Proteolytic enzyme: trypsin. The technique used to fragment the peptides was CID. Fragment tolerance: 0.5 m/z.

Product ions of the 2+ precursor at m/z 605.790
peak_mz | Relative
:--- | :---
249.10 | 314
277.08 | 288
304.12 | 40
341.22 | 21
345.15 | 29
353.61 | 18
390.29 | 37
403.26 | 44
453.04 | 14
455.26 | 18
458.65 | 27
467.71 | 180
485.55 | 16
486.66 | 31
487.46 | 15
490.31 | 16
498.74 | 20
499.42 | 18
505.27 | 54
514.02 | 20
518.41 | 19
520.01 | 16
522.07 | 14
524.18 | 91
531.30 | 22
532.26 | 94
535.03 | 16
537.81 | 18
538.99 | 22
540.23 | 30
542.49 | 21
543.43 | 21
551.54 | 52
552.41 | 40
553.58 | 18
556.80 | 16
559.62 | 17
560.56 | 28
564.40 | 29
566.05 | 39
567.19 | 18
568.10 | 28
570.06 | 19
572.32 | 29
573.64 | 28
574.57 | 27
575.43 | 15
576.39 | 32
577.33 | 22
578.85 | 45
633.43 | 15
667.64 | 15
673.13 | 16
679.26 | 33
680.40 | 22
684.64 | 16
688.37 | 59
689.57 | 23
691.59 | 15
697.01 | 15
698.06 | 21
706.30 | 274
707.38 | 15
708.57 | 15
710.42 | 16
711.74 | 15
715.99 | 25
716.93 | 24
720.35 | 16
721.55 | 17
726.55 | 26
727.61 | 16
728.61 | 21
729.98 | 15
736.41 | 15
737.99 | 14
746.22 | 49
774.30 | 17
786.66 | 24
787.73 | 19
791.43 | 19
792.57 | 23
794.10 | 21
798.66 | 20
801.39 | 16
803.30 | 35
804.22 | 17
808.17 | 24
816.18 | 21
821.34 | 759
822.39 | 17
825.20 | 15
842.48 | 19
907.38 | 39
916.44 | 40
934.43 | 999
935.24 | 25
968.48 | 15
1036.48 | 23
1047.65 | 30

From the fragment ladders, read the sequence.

Converting the precursor at m/z 605.790 (2+) to neutral mass gives 1209.565 Da.

y series | from C-terminus | start H2O + H+ (19.018):
y2 304.12: +285.10 = a mass that would fit E + R, or V + W
y3 403.26: +99.14 = V
y4 532.26: +129.00 = E
y(n) 706.30: +174.04 = tentatively S + S
y(n) 821.34: +115.04 = D
y(n) 934.43: +113.09 = L/I
Gap from the last y ion to MH+: 276.14 = a mass that would fit E + F, or E + M(+15.99), or L/I + Y

The b series goes from the N-terminus, and its starting value is a proton (1.007):
b2 277.08: +276.07 = a mass that would fit E + F, or E + M(+15.99), or L/I + Y
b3 390.29: +113.21 = L/I
b4 505.27: +114.98 = D
b(n) 679.26: +173.99 = tentatively S + S
b(n) 907.38: +228.12 = a mass that would fit D + L/I, or E + V, or M + P, or N + N
b(n) 1036.48: +129.10 = E
The gap from the last b ion to the whole peptide (MH+, less water) is 156.08, which corresponds to R

That gives [276.07]LD[173.99]EVER; these steps do not settle the rest. Read L as L or I.

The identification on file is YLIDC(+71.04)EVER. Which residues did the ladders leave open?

276.07 = YL (calculated 276.147)
173.99 = C(+71.04) (calculated 174.046)
Whole peptide: calculated 1209.570 Da, measured 1209.565.

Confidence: 0.90
Peaks accounted for:
304.12	y(2)
403.26	y(3)
532.26	y(4)
706.30	y(5)
821.34	y(6)
934.43	y(7)
467.71	y(7) 2+
524.18	y(8) 2+
277.08	b(2)
390.29	b(3)
505.27	b(4)
679.26	b(5)
907.38	b(7)
1036.48	b(8)
688.37	y(5)-H2O
803.30	y(6)-H2O
916.44	y(7)-H2O
249.10	a(2)
707.38	y(5) M+1
804.22	y(6)-H2O M+1
822.39	y(6) M+1
935.24	y(7) M+1